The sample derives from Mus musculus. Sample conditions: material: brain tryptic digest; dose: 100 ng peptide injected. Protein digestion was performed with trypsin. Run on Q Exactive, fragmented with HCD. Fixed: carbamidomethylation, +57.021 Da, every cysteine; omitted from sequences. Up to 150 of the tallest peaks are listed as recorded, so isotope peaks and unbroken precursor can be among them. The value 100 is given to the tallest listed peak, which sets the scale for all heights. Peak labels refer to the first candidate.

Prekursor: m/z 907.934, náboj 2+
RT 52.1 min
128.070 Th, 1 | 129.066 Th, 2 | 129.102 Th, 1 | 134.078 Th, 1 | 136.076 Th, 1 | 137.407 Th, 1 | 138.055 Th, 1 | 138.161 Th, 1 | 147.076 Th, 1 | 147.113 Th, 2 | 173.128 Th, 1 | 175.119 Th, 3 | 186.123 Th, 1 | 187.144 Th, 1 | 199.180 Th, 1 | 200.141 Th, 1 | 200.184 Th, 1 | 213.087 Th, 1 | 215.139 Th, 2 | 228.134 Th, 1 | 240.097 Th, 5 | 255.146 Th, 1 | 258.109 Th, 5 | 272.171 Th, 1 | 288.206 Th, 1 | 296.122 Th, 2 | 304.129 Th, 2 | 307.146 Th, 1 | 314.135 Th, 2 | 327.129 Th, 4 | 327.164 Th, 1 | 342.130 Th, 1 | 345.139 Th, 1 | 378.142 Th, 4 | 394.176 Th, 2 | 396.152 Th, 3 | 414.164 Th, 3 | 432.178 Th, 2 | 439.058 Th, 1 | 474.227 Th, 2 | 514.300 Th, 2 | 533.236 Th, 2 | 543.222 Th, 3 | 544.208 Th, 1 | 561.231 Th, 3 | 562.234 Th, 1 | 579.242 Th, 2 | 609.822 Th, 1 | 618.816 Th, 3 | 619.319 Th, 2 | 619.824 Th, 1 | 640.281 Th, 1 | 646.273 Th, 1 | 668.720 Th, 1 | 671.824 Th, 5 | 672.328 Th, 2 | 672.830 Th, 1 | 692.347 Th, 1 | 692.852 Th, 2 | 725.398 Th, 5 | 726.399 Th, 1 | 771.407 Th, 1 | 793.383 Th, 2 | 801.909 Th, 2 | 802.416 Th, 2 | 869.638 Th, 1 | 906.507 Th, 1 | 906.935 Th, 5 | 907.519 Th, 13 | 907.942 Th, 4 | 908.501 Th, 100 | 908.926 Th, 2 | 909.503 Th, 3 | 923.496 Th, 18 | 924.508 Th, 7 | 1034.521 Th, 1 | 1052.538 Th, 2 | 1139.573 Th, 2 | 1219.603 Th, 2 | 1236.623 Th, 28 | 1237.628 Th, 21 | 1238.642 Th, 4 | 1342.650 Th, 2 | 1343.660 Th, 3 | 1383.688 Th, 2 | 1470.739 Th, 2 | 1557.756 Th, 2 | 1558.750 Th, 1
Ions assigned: 175.119 is y1 | 288.206 is y2 | 514.300 is y4 | 725.398 is y6 | 923.496 is y8 | 1052.538 is y9 | 1139.573 is y10 | 1236.623 is y11 | 618.816 is y11++ | 1383.688 is y12 | 692.347 is y12++ | 1470.739 is y13 | 1557.756 is y14 | 258.109 is b2 | 345.139 is b3 | 432.178 is b4 | 579.242 is b5 | 1034.521 is y9-H2O | 1219.603 is y11-NH3 | 240.097 is b2-H2O | 327.129 is b3-H2O | 414.164 is b4-H2O | 561.231 is b5-H2O | 296.122 is int PSE-H2O | 314.135 is int PSE | 562.234 is b5-H2O isotope | 619.319 is y11++ isotope | 619.824 is y11++ 2nd isotope | 692.852 is y12++ isotope | 726.399 is y6 isotope | 924.508 is y8 isotope | 1237.628 is y11 isotope | 1558.750 is y14 isotope
First choice: EQSSFPSEPTPNPELR, near certain, 99%
Modifications: none
Monoisotopic mass: 1813.8483 Da
Explained intensity: 40%
Bonds covered: 11 of 15
Taxon: Mus musculus
Measured neutral mass: 1813.853 Da
Stretches of unproven order: E1-Q2, P9-T10, P11-N12, P13-E14